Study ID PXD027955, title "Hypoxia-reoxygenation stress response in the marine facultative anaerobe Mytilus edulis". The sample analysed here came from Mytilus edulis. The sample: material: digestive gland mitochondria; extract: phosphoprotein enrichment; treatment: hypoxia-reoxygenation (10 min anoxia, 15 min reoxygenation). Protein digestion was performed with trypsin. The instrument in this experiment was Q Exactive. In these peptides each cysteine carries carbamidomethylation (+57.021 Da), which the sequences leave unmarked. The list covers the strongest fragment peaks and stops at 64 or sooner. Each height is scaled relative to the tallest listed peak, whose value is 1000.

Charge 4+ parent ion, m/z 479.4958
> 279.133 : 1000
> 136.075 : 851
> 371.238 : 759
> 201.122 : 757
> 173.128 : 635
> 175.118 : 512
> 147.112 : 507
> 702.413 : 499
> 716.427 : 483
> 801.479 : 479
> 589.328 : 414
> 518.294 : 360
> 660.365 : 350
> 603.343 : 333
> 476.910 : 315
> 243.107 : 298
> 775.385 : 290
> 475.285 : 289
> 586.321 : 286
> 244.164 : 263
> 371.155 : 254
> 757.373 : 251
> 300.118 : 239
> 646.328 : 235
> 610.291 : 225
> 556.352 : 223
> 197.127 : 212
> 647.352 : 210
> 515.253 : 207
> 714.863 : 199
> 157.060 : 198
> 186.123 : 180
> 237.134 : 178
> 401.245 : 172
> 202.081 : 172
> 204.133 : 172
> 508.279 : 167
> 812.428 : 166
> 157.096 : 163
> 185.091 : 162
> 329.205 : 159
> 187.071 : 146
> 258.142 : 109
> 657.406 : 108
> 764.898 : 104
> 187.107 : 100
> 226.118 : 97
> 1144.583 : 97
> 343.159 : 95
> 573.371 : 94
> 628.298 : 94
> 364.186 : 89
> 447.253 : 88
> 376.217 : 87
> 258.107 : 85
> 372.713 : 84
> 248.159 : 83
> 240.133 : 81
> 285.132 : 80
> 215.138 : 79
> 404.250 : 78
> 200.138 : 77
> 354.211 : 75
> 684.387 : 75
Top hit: SNSVVHFEKDDTGKPVR
Estimated probability: 0.99
Also possible: none close
Molecular formula: C82H131N25O28 | Precursor mass error: -2.8 ppm | Bond coverage: 9 of 16 | Protein match: Sperm-associated antigen 17 (MEDL_44342, A0A8S3TML4) | Location: 760-776 | Organism: Mytilus edulis | Residues whose order the peaks leave open: S1-N2, S3-V5, K9-D11, G13-K14, P15-V16
Identified fragments: 175.118 -> y1; 371.238 -> y3; 186.123 -> y3^2; 556.352 -> y5; 657.406 -> y6; 329.205 -> y6^2; 508.279 -> y9^2; 1144.583 -> y10; 646.328 -> y11^2; 714.863 -> y12^2; 476.910 -> y12^3; 202.081 -> b2; 354.211 -> y3-NH3; 371.155 -> b4-NH3